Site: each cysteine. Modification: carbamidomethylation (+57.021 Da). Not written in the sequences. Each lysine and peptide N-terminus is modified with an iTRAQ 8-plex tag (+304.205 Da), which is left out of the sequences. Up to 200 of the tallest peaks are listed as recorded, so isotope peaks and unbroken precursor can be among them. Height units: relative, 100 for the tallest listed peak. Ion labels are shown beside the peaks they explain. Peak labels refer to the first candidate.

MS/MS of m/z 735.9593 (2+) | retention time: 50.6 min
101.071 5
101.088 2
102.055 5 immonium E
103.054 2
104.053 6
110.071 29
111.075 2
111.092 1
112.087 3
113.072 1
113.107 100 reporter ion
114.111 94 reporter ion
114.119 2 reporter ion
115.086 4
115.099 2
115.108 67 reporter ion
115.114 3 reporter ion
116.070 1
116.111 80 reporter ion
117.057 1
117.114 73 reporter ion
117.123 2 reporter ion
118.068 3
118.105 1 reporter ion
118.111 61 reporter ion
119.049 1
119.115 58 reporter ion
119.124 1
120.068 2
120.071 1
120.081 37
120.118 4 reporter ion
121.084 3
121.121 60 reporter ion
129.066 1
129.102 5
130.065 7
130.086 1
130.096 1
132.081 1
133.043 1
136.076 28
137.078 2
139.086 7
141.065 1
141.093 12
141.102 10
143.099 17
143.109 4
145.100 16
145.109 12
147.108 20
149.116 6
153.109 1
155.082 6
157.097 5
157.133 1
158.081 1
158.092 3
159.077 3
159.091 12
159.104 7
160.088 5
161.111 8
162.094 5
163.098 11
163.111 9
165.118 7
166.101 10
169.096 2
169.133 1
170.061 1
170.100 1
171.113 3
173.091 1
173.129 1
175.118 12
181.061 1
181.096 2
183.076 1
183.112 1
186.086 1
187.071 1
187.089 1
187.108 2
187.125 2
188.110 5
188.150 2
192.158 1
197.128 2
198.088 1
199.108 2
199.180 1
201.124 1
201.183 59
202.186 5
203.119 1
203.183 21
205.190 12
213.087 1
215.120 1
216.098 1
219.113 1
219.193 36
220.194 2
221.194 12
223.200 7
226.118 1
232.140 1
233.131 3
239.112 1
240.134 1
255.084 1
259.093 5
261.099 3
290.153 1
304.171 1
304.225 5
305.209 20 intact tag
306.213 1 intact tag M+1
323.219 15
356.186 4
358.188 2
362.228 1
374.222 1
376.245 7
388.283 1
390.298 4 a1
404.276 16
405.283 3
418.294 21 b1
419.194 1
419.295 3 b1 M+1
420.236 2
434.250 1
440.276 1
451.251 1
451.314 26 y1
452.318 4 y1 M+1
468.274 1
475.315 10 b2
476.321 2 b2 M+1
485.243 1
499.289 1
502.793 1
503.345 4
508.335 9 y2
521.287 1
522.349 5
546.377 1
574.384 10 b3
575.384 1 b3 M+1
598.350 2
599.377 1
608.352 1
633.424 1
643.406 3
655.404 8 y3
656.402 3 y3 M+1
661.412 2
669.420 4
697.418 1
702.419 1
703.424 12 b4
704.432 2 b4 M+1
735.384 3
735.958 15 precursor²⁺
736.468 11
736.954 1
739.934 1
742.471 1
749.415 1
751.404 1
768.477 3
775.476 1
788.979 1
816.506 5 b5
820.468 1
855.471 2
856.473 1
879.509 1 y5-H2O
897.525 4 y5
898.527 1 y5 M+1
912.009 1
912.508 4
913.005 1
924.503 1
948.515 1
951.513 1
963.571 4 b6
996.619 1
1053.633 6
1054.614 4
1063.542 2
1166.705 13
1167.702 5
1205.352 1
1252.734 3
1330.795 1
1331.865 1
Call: LGVEIFGK, probability 99%
Elemental formula: C55[13C]14H115N15[15N]2O17; Precursor mass error: -1.8 ppm; Explained intensity: 51%; Protein: T-complex protein 1 subunit zeta (PCOR1329_LOCUS58610, A0ABN9VJF4); Neutral mass: 1469.904 Da; Order not shown by the fragments: none

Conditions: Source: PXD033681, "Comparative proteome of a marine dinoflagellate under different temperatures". The sample is from Prorocentrum donghaiense. The study asks how temperature changes the proteome of the marine dinoflagellate Prorocentrum donghaiense. Cultures were acclimated semi-continuously at 19, 22, 25 and 28 °C, and two biological replicates per temperature were combined in one iTRAQ 8-plex set that was fractionated before LC-MS/MS. The proteins underwent trypsin digestion. Note that the data were acquired on Q Exactive with HCD fragmentation.